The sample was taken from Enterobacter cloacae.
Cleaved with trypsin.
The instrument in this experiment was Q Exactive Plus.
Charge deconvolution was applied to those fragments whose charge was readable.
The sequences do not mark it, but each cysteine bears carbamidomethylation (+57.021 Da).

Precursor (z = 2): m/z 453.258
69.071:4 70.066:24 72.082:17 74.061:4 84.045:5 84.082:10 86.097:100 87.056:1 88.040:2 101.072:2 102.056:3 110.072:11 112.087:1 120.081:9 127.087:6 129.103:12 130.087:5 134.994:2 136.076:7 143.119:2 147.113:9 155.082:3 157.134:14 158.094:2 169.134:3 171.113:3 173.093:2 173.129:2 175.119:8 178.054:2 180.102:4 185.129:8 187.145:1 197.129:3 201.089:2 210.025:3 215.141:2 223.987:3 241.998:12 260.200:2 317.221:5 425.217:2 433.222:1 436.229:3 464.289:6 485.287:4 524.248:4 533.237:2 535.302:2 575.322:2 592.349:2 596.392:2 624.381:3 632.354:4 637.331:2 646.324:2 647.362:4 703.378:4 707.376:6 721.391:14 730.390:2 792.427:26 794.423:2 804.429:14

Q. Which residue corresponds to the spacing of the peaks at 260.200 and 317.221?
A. The interval measures 57.021 and matches glycine (G), residue mass 57.021.

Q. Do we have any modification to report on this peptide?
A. None.

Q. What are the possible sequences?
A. IAEQFGLK, probability 0.99

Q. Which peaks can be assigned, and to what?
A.
y1: 147.113
y2: 260.200
y3: 317.221
y4: 464.289
y5: 592.349
y6: 721.391
y7: 792.427
b2: 185.129
b6: 646.324
y1-H2O: 129.103
y1-NH3: 130.087
y5-NH3: 575.322
y6-H2O: 703.378
a2: 157.134
internal GL-CO: 143.119
internal GL: 171.113
internal AE-CO: 173.093
internal AE: 201.089
imm. E-H2O: 84.045
imm. K-NH3: 84.082
imm. L/I: 86.097
imm. Q: 101.072
imm. E: 102.056
imm. F: 120.081

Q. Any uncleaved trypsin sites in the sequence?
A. Missed cleavages: none.

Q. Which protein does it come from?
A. Aminoacetone oxidase family FAD-binding enzyme (DN595_25610, A0AB37VBI3), residues 176 to 183 (other genes whose proteins hold it: 11).